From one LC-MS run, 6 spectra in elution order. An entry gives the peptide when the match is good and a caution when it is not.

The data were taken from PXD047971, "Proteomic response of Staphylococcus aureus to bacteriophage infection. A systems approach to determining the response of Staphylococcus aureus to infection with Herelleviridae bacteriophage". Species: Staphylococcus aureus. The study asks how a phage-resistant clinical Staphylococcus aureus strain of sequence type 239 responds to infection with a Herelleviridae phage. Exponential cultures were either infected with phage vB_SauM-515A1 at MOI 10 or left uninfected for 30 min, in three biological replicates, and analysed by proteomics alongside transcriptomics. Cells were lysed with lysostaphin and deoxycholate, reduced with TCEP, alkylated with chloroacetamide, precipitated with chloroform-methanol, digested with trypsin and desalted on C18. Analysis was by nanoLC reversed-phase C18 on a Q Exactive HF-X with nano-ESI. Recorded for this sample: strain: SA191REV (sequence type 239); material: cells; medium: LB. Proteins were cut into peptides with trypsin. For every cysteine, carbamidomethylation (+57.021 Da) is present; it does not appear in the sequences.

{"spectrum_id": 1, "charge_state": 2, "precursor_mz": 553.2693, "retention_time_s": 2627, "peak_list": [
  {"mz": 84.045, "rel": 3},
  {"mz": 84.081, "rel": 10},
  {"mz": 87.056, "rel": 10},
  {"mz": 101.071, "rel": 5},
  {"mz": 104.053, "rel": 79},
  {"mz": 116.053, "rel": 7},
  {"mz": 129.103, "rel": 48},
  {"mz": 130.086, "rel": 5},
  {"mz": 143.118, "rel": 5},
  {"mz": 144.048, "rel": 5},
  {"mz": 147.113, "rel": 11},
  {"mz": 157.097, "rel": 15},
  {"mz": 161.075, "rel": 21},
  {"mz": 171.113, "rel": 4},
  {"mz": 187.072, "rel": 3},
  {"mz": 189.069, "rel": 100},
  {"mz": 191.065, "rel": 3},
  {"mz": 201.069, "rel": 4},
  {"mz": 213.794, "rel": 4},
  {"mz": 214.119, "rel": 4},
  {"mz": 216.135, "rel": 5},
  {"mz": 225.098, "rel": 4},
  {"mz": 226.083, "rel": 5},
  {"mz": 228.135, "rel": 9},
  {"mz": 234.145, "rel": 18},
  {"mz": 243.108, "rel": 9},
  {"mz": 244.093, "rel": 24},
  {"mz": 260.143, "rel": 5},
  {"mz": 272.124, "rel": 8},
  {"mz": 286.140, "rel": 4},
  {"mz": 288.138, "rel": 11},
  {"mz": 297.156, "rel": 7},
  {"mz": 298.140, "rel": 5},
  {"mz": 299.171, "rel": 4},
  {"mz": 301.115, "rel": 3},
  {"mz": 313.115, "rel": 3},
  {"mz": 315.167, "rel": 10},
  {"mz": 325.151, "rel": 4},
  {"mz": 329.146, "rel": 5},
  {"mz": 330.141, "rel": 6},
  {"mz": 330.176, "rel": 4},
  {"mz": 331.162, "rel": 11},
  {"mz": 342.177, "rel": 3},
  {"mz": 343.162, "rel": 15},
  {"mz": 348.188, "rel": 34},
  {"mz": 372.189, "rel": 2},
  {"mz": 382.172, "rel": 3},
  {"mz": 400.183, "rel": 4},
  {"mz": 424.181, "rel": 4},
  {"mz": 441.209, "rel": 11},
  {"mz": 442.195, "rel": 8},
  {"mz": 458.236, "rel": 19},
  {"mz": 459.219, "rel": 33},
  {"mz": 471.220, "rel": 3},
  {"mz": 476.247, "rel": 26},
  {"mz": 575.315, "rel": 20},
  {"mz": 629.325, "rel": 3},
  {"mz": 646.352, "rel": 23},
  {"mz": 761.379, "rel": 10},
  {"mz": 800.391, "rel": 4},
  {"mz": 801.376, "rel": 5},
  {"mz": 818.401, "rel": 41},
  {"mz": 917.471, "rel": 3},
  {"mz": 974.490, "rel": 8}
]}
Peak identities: y1 +K (147.113), y2 +S (234.145), y3 +N (348.188), y4 +Q (476.247), y5 +V (575.315), y6 +A (646.352), y7 +D (761.379), y8 +G (818.401), y9 +V (917.471), y10 +G (974.490), b2 +MG (189.069), b3 +V (288.138), y1-18 (129.103), y1-17 (130.086), y2-18 (216.135), y3-18 (330.176), y3-17 (331.162), y4-18 (458.236), y4-17 (459.219), y6-17 (629.325), y6-17(2+) (315.167), y7-18(2+) (372.189), y8-18 (800.391), y8-17 (801.376), a2 (161.075), a3 (260.143), AV-28 internal (143.118), GV internal (157.097), AV internal (171.113), DA internal (187.072), GVG internal (214.119), VQ internal (228.135), QN internal (243.108), GDA internal (244.093), VGD internal (272.124), DAV internal (286.140), AVQ internal (299.171), GVGD internal (329.146), QNS internal (330.141), VQN internal (342.177), VGDA internal (343.162), Imm-Q-17 (84.045), Imm-K-17 (84.081), Imm-N (87.056), Imm-Q (101.071), Imm-M (104.053)
Putative peptide: MGVGDAVQNSK
Match probability: 99%
Molecular formula: C44H76N14O17S | Calculated mass: 1104.5234 Da

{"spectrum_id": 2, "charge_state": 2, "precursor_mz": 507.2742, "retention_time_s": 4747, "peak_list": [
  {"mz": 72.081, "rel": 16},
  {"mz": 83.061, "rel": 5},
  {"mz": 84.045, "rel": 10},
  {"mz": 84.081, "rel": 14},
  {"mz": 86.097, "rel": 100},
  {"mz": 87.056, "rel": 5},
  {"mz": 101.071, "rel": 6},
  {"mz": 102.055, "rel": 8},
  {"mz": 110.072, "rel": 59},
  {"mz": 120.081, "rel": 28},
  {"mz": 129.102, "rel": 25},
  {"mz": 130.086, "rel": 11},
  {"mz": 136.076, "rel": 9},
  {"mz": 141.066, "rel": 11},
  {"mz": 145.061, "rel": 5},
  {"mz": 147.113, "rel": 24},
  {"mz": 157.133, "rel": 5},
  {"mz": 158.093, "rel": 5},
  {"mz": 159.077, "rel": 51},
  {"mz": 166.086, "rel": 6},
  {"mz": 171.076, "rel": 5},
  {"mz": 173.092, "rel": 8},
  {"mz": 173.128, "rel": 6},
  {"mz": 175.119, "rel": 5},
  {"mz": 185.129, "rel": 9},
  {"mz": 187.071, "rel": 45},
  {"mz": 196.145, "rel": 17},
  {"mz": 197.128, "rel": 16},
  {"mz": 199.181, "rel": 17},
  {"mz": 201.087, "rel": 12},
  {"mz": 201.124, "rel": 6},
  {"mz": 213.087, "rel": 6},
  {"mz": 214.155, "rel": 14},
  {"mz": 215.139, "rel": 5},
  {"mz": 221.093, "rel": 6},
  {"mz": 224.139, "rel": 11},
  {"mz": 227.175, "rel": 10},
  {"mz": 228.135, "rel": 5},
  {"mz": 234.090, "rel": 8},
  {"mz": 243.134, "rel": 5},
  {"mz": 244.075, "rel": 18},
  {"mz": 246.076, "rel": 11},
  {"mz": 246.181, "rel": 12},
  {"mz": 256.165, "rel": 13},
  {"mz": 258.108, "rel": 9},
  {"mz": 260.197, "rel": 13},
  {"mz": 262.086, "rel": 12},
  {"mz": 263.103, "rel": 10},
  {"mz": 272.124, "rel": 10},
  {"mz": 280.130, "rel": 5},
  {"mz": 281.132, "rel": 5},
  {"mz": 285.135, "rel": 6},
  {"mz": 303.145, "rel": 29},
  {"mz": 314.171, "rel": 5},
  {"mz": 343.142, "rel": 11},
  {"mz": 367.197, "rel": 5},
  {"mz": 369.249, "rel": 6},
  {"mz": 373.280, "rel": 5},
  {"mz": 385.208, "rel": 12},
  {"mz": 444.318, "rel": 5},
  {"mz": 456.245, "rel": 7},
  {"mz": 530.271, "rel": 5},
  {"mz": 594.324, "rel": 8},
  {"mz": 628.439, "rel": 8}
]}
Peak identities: y1 +F (166.086), y2 +H (303.145), y5 +AGV (530.271), y2-18 (285.135), b2-18 (224.139), b6-18 (594.324), a1 (101.071), a2 (214.155), AGV internal (228.135), EAG internal (258.108), LEA internal (314.171), Imm-V (72.081), Imm-E-18 (84.045), Imm-L/I (86.097), Imm-E (102.055), Imm-H (110.072), Imm-F (120.081)
Putative peptide: QLLEAGVHF
Match probability: 40%

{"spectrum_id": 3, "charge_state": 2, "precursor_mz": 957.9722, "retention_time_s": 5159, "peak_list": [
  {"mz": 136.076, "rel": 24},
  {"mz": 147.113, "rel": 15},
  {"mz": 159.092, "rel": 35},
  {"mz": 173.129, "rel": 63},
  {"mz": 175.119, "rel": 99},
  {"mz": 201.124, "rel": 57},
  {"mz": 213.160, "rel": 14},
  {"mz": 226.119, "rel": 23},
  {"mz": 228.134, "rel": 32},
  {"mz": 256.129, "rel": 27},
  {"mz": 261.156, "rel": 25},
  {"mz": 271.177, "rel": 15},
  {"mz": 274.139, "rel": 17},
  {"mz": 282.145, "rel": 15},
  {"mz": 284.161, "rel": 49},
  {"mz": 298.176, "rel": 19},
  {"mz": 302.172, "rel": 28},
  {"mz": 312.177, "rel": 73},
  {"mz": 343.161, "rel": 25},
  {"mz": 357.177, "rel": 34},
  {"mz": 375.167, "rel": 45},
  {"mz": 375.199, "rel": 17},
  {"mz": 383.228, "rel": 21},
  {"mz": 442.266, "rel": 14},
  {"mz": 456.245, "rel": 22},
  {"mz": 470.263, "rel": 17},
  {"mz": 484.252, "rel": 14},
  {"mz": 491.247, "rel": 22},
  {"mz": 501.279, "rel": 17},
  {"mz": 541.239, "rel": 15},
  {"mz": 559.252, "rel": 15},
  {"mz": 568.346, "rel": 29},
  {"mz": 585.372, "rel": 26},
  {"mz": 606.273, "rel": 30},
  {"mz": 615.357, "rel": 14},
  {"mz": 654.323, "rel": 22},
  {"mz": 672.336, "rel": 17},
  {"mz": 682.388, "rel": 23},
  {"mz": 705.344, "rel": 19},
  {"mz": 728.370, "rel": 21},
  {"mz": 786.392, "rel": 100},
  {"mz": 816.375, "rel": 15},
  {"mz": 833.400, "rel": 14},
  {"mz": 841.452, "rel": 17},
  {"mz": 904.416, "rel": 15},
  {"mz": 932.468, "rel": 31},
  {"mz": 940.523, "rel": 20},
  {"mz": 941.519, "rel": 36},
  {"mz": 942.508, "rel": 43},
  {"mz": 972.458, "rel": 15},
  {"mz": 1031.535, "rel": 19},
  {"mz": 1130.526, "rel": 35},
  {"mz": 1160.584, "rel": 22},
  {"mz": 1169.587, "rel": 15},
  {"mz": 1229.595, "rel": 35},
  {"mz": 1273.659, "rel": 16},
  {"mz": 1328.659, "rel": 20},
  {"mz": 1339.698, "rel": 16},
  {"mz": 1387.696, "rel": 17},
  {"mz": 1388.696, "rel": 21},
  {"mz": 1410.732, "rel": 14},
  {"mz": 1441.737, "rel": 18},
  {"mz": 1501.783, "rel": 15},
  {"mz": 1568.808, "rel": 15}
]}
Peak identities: y1 +R (175.119), y4 +PQT (501.279), y7 +GPM (786.392), y9 +AD (972.458), y11 +SA (1130.526), y12 +V (1229.595), y13 +V (1328.659), y14 +L (1441.737), y4-17 (484.252), GGI internal (228.134), DGGI internal (343.161)
Putative peptide: MDGGILVVSAADGPMPQTR
Match probability: 90%
Molecular formula: C80H135N23O27S2 | Calculated mass: 1913.9339 Da

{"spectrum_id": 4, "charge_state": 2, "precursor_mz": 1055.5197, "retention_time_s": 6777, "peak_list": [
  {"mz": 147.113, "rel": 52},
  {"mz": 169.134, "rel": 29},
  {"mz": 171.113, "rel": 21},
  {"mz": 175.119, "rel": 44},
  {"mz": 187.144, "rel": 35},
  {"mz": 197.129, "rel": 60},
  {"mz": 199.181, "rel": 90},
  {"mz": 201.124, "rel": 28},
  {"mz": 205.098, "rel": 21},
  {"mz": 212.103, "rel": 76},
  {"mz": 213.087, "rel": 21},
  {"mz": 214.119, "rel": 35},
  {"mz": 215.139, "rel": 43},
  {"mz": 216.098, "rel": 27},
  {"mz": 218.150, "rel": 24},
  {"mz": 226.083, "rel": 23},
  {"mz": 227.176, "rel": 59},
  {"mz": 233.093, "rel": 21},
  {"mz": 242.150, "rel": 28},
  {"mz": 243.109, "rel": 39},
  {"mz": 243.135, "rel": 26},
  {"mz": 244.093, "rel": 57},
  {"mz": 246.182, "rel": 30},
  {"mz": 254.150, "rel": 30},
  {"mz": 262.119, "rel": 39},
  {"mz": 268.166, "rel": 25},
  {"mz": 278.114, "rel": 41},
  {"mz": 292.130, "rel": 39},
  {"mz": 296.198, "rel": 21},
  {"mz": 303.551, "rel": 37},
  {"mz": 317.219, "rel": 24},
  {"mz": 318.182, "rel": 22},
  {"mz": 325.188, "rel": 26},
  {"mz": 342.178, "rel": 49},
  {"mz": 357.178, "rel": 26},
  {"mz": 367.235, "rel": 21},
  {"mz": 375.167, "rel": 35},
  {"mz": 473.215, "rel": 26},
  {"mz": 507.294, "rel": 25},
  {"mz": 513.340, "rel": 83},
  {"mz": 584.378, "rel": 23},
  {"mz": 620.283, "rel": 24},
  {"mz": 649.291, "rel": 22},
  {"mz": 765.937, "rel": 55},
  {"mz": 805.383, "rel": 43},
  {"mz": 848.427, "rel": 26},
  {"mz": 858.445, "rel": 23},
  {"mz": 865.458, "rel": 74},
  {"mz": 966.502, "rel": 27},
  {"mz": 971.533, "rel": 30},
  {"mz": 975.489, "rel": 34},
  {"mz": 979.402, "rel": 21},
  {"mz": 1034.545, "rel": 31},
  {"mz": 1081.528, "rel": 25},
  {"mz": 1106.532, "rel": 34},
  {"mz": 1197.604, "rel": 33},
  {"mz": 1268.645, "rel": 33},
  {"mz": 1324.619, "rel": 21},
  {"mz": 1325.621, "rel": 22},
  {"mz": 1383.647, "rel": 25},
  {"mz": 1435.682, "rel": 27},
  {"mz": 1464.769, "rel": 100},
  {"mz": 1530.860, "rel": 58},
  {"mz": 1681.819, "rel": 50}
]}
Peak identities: y1 +K (147.113), y2 +A (218.150), y3 +V (317.219), y5 +PV (513.340), y6 +A (584.378), y2-17 (201.124)
Putative peptide: DMVFVTSGMGGGTGTGAAPVVAK
Match probability: 80%

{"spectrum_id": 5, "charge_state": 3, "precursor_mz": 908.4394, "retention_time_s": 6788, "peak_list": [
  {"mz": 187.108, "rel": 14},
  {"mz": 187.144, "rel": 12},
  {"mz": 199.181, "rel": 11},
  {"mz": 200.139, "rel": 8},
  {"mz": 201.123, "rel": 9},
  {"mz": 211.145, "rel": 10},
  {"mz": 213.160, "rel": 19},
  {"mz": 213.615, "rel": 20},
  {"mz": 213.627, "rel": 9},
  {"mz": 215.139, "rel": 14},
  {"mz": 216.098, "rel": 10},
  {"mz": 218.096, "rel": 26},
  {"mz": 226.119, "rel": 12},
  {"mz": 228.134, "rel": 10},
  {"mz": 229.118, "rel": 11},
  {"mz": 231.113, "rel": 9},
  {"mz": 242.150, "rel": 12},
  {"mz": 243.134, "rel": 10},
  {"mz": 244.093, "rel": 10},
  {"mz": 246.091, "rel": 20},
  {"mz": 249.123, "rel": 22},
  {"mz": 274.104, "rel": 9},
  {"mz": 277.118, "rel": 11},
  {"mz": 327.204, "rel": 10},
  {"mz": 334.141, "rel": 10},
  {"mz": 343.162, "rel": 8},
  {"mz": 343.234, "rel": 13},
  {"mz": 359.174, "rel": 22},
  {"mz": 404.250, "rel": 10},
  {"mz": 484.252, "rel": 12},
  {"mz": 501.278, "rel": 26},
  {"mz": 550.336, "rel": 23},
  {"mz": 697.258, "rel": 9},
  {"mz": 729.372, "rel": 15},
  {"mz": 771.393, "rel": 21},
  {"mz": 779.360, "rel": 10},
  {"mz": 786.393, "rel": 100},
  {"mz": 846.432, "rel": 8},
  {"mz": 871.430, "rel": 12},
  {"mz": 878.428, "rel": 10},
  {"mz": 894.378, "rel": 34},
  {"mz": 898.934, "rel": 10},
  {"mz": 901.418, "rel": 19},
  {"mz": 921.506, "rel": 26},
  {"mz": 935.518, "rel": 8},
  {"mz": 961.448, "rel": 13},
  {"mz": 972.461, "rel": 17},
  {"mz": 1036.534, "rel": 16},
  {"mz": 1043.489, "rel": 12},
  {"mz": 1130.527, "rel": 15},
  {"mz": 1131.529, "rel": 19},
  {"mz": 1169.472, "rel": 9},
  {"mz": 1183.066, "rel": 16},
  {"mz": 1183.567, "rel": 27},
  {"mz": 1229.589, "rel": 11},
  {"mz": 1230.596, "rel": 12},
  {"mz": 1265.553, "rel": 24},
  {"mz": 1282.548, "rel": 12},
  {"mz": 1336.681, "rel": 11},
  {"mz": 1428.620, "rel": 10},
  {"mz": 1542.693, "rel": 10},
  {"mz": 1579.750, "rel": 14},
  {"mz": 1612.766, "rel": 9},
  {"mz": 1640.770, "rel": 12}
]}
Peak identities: y4 (501.278), y6 +PM (729.372), y7 +G (786.393), y8 +D (901.418), y9 +A (972.461), y10 +A (1043.489), y11 +S (1130.527), y12 +V (1229.589), y24(2+) (1183.066), b2 +NM (246.091), b3 +I (359.174), b12 (1169.472), b13 +I (1282.548), y4-17 (484.252), y25-18(2+) (1230.596), a2 (218.096), GGI internal (228.134), ADG internal (244.093), y11 M+1 (1131.529), y24(2+) M+1 (1183.567)
Putative peptide: NMITGAAQMDGGILVVSAADGPMPQTR plus a sodium ion in place of a proton (+21.982 Da), site not determined
Match probability: 40%

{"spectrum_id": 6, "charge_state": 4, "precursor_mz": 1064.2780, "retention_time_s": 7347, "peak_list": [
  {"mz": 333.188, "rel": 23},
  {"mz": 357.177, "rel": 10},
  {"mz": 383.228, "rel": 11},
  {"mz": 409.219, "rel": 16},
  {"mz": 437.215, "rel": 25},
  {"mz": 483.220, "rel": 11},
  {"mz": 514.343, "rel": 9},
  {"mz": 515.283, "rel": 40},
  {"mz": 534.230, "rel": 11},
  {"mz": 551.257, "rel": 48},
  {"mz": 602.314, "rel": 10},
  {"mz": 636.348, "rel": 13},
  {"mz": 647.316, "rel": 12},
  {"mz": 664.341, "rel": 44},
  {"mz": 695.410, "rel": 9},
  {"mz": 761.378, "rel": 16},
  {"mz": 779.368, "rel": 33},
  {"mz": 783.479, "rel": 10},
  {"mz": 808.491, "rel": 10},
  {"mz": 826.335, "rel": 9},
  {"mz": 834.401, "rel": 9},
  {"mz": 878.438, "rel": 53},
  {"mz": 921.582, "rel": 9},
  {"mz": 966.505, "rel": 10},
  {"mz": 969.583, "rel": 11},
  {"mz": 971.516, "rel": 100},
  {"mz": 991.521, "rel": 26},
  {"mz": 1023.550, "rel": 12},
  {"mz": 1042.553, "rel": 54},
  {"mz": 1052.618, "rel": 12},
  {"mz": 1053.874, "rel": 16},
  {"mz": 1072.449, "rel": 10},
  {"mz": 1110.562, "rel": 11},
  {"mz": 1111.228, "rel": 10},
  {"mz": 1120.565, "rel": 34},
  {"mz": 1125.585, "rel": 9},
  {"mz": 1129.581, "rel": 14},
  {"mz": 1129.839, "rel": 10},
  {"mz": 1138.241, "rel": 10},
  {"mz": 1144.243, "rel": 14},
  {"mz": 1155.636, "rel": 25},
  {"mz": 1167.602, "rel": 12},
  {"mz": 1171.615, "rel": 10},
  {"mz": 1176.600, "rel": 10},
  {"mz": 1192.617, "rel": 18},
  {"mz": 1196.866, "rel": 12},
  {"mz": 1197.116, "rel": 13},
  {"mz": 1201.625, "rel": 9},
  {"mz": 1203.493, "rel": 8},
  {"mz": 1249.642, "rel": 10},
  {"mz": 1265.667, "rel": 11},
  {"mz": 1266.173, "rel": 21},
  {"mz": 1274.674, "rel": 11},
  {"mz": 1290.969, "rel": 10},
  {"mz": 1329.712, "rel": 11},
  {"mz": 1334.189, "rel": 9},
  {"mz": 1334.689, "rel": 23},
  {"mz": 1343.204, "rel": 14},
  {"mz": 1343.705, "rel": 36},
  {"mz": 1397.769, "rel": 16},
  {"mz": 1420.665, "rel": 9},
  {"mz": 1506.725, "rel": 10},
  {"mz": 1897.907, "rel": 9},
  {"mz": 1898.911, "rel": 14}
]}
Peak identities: y3 +GTR (333.188), y7 (761.378), y9 +PI (971.516), y10 +A (1042.553), y11 +I (1155.636), y13 +EL (1397.769), b10 (1023.550), b12 +PE (1249.642), b16(2+) (834.401), b18 +VM (1897.907), PGDNV internal (483.220), b18 M+1 (1898.911)
Putative peptide: TTDVTGVVHLPEGTEMVMPGDNVEM(ox)TVELIAPIAIEDGTR with an M+1 precursor
Match probability: 65%
Also possible: TTDVTGVVHLPEGTEMVM(ox)PGDNVEMTVELIAPIAIEDGTR with an M+1 precursor 10%